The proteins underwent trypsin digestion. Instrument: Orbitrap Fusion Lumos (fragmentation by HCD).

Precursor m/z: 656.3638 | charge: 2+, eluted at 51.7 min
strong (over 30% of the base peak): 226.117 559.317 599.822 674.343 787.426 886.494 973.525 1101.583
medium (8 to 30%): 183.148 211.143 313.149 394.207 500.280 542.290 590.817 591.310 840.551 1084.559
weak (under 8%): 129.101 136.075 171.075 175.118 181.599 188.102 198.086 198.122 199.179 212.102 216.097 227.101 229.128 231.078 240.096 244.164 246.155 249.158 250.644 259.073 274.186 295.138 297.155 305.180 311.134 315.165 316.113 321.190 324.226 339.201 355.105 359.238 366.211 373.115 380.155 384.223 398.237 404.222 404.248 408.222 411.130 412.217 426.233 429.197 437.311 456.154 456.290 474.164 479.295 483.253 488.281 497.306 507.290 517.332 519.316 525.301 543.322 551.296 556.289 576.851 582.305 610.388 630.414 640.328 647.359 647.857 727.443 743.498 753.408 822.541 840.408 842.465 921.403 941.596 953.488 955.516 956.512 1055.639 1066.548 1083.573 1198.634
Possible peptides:
1) LPQSVLDAEIAR | 99%
Mods: none | Formula: C57H98N16O19 | Explained intensity: 83% | Bonds covered: 11 of 11 | Residues the ladder does not order: none
Peak assignments: 175.12 is y1, 183.15 is a2, 188.10 is internal QS-CO, 198.09 is internal QS-H2O, 198.12 is internal PQ-CO, 211.14 is b2, 216.10 is internal QS, 226.12 is internal PQ, 229.13 is y2-NH3, 246.16 is y2, 295.14 is internal PQS-H2O, 297.16 is internal QSV-H2O, 313.15 is internal PQS, 315.17 is internal QSV, 316.11 is internal DAE, 321.19 is b3-H2O, 339.20 is b3, 359.24 is y3, 398.24 is a4, 408.22 is b4-H2O, 412.22 is internal PQSV, 426.23 is b4, 429.20 is internal LDAE, 488.28 is y4, 497.31 is a5, 507.29 is b5-H2O, 525.30 is b5, 542.29 is y5-NH3, 551.30 is y10²⁺, 559.32 is y5, 590.82 is y11-H2O²⁺, 591.31 is y11-NH3²⁺, 599.82 is y11²⁺, 640.33 is internal PQSVLD, 647.36 is p-H2O²⁺, 674.34 is y6, 753.41 is b7, 787.43 is y7, 886.49 is y8, 953.49 is b9, 955.52 is y9-H2O, 973.53 is y9, 1083.57 is y10-H2O, 1084.56 is y10-NH3, 1101.58 is y10, 1198.63 is y11